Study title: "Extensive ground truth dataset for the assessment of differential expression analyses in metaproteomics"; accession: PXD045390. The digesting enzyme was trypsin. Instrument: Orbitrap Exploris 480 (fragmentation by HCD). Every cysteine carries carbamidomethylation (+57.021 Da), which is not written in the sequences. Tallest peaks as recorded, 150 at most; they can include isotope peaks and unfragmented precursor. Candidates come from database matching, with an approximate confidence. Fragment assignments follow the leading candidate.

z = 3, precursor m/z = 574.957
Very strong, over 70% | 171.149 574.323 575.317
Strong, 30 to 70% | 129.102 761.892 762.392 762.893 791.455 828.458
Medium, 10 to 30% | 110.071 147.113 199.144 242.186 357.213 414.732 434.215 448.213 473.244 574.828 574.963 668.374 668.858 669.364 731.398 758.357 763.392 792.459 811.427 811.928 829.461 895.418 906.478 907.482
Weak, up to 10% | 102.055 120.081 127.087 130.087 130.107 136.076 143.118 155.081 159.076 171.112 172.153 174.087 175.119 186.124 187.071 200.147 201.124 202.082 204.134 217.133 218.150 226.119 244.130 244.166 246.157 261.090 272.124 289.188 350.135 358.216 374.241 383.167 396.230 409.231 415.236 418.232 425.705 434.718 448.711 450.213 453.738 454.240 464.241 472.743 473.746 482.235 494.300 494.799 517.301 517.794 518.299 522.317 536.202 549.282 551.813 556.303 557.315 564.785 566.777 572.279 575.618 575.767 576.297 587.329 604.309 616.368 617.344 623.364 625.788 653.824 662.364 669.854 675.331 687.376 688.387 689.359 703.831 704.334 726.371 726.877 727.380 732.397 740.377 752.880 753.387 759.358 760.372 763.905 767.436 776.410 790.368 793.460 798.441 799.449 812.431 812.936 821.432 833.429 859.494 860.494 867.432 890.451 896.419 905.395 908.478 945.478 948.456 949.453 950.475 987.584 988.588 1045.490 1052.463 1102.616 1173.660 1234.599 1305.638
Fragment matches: 147.113 y1 +K | 204.134 y2 +G | 374.241 y4 +GL | 731.398 y8 | 828.458 y9 +P | 414.732 y9^2 | 572.279 b5 | 758.357 b6 +W | 895.418 b7 +H | 448.213 b7^2 | 625.788 b11^2 | 703.831 b13^2 +VG | 760.372 b14^2 +L | 129.102 y1-H2O | 130.087 y1-NH3 | 186.124 y2-H2O | 357.213 y4-NH3 | 811.427 y9-NH3 | 574.963 precursor^3 | 102.055 E immonium | 110.071 H immonium | 130.107 y1-H2O isotope | 358.216 y4-NH3 isotope | 415.236 y9^2 isotope | 448.711 b7^2 isotope | 704.334 b13^2 isotope | 732.397 y8 isotope | 759.358 b6 isotope | 812.431 y9-NH3 isotope | 829.461 y9 isotope | 896.419 b7 isotope
Match: QRGTEWHPGSNVGLGK
Certainty: secure
Other candidates: none found
Formula: C74H115N25O23
Calculated monoisotopic mass: 1721.8598 Da
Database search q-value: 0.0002
From protein: Large ribosomal subunit protein bL27 (rpmA, Q1MA80)
Protein positions: 40-55
Protein's organism: Rhizobium johnstonii
Neutral mass: 1721.849 Da
Order not shown by the fragments: Q1-E5, G9-N11
Likely interfering peptide: VVADYADKKDVVEAAK [z=3] - 199.144 b2 | 218.150 y2 | 289.188 y3 | 418.232 y4 | 517.301 y5 | 616.368 y6 | 859.494 y8 | 987.584 y9 | 1102.616 y10